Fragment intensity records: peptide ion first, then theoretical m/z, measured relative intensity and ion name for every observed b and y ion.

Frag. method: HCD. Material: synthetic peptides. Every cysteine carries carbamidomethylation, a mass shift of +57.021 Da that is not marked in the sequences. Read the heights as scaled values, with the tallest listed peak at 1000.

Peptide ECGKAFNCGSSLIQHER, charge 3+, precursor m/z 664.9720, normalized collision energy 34
175.1190 (373)(y1)  221.1139 (98)(y3^2)  290.0805 (118)(b2)  304.1616 (235)(y2)  341.6852 (78)(y5^2)
398.2272 (78)(y6^2)  441.2205 (529)(y3)  441.7432 (98)(y7^2)  475.1969 (78)(b4)  485.2592 (39)(y8^2)
512.7024 (20)(b9^2)  513.7700 (20)(y9^2)  546.2341 (59)(b5)  569.2791 (941)(y4)  593.7853 (39)(y10^2)
650.8068 (59)(y11^2)  682.3631 (1000)(y5)  693.3025 (59)(b6)  724.3410 (39)(y12^2)  759.8596 (59)(y13^2)
795.4471 (392)(y6)  807.3454 (59)(b7)  823.9070 (39)(y14^2)  852.4177 (157)(y15^2)  882.4792 (431)(y7)
969.5112 (255)(y8)  1026.5327 (392)(y9)  1186.5634 (98)(y10)  1198.4615 (20)(b11)  1300.6062 (59)(y11)
1447.6747 (20)(y12)

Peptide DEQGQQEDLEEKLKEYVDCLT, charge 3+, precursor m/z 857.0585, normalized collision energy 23
120.0655 (380)(y1)  233.1496 (280)(y2)  245.0768 (420)(b2)  373.1354 (330)(b3)  393.1802 (90)(y3)
430.1569 (90)(b4)  508.2072 (100)(y4)  558.2155 (150)(b5)  607.2756 (40)(y5)  686.2740 (70)(b6)
763.8740 (50)(y12^2)  770.3389 (430)(y6)  820.4160 (110)(y13^2)  877.9295 (60)(y14^2)  900.4183 (70)(b15^2)
942.4508 (180)(y15^2)  981.9500 (110)(b16^2)  1006.4800 (260)(y16^2)  1031.4843 (310)(b17^2)  1070.5094 (90)(y17^2)
1088.9977 (220)(b18^2)  1099.0201 (1000)(y18^2)  1163.0494 (200)(y19^2)  1169.0129 (890)(b19^2)  1225.5551 (460)(b20^2)

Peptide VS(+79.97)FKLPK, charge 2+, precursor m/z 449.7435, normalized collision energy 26
147.1128 (290)(y1)  244.1656 (1000)(y2)  267.0740 (110)(b2)  316.7101 (130)(y5^2)  357.2496 (550)(y3)
400.2093 (280)(y6^2)  485.3446 (290)(y4)  632.4130 (270)(y5)  799.4114 (140)(y6)

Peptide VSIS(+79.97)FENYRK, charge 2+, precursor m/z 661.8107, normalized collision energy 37
147.1128 (420)(y1)  187.1077 (490)(b2)  303.2139 (140)(y2)  466.2773 (200)(y3)  580.3202 (910)(y4)
709.3628 (1000)(y5)  856.4312 (610)(y6)  1023.4296 (90)(y7)

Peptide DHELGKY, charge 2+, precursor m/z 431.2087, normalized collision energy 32
182.0812 (550)(y1)  253.0931 (1000)(b2)  310.1761 (110)(y2)  340.6718 (60)(b6^2)  367.1976 (110)(y3)
373.6952 (100)(y6^2)  382.1357 (790)(b3)  480.2816 (70)(y4)  495.2198 (140)(b4)  552.2413 (190)(b5)
609.3243 (110)(y5)  680.3362 (60)(b6)

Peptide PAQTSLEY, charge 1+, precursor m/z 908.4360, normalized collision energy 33
169.0972 (190)(b2)  297.1557 (1000)(b3)  311.1237 (40)(y2)  398.2034 (280)(b4)  485.2354 (200)(b5)
598.3195 (50)(b6)  727.3621 (110)(b7)

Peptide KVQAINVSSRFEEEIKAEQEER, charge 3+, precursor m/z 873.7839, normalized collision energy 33
175.1190 (691)(y1)  228.1707 (167)(b2)  304.1616 (786)(y2)  356.2292 (143)(b3)  427.2664 (119)(b4)
445.2223 (95)(y7^2)  501.7644 (71)(y8^2)  540.3504 (71)(b5)  561.2627 (214)(y4)  680.3726 (95)(b12^2)
690.3053 (71)(y5)  761.3424 (357)(y6)  809.4152 (167)(b14^2)  889.4374 (238)(y7)  890.4290 (143)(y14^2)
933.9451 (238)(y15^2)  983.4792 (286)(y16^2)  1002.5214 (95)(y8)  1040.5007 (786)(y17^2)  1097.0427 (786)(y18^2)
1131.5641 (95)(y9)  1132.5613 (1000)(y19^2)  1196.5906 (929)(y20^2)  1246.1248 (381)(y21^2)